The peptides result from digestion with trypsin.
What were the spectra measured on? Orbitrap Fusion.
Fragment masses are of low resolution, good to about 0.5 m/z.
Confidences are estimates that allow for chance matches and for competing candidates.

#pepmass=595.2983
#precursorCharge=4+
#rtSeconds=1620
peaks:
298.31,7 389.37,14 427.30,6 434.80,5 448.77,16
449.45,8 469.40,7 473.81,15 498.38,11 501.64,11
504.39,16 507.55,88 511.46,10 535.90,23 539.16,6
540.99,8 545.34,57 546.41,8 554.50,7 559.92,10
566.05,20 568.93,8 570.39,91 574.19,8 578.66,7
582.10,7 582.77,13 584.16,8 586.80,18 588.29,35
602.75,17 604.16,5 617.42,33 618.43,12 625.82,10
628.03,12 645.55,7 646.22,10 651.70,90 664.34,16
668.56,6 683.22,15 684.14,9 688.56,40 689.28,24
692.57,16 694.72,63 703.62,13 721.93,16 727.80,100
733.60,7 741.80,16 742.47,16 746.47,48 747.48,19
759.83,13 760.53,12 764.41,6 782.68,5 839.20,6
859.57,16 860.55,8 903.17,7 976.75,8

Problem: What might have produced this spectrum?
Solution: TPVEFGAGHVEGSHNLELDTLR (confident, 99%)

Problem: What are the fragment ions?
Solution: 727.80 is y20³⁺; 651.70 is y18³⁺; 507.55 is b15³⁺; 694.72 is y19³⁺ or b14-H2O²⁺; 545.34 is b16³⁺; 746.47 is y6; 588.29 is b17³⁺; 617.42 is y5; 747.48 is y6 isotope; 859.57 is y7; 664.34 is b19³⁺; 448.77 is b9²⁺; 692.57 is y12²⁺; 504.39 is y4; 741.80 is y13²⁺; 389.37 is y3; 703.62 is b14²⁺; 628.03 is y11²⁺; 618.43 is y5 isotope; 760.53 is b15²⁺; 498.38 is b10²⁺; 625.82 is b13-H2O²⁺ or b18³⁺; 559.92 is y15³⁺; 976.75 is y18²⁺; 574.19 is b5; 860.55 is y7 isotope; 903.17 is y17²⁺; 298.31 is b3; 427.30 is b4; 839.20 is y15²⁺

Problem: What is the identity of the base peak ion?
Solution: m/z: 727.80 | Ion: y20³⁺ | Description: the last 20 residues (VEFGAGHVEGSHNLELDTLR), charge 3+

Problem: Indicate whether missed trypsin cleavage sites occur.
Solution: No missed sites.

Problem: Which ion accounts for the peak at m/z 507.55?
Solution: The identity of the m/z 507.55 peak is b15³⁺: the first 15 residues (TPVEFGAGHVEGSHN), charge 3+.

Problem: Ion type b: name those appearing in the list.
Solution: b3, b4, b5, b9, b10, b14, b15, b16, b17 and b19.